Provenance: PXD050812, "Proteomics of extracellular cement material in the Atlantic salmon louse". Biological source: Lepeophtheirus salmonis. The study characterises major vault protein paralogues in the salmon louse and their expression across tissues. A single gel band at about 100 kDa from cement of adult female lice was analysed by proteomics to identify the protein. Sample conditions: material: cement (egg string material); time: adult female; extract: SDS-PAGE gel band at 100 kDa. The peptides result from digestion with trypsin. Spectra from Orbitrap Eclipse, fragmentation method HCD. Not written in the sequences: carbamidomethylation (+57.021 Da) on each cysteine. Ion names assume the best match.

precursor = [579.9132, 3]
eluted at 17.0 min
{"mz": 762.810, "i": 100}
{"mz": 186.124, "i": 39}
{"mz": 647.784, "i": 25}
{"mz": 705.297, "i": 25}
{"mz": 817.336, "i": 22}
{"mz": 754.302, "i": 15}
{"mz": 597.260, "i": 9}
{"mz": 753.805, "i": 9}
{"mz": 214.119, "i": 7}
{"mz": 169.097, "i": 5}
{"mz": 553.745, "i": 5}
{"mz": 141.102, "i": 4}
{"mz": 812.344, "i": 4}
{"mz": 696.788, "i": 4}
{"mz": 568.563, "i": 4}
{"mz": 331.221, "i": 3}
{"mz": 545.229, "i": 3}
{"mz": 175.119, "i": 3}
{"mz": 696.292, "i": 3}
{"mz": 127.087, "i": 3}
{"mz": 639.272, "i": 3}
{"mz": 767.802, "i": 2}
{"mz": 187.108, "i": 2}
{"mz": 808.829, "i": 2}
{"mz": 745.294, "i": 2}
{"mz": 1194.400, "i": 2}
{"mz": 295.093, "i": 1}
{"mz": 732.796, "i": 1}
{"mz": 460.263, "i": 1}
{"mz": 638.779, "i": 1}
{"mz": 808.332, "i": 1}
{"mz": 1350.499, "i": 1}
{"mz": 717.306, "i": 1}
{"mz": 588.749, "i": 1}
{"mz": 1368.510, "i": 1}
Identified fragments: 175.119 -> y1; 331.221 -> y2; 460.263 -> y3; 553.745 -> y8++; 597.260 -> y9++; 647.784 -> y10++; 705.297 -> y11++; 762.810 -> y12++; 812.344 -> y13++; 214.119 -> b2; 588.749 -> y9-NH3++; 638.779 -> y10-H2O++; 639.272 -> y10-NH3++; 696.292 -> y11-H2O++; 696.788 -> y11-NH3++; 753.805 -> y12-H2O++; 754.302 -> y12-NH3++; 186.124 -> a2
Peptide candidates: {"NVDDTSGYCHEERR": 0.99}
Mods: only the fixed ones
Elemental formula: C68H104N24O28S
Calculated monoisotopic mass: 1736.7173 Da
Measured neutral mass: 1736.718 Da
Residues the ladder does not order: G7-E11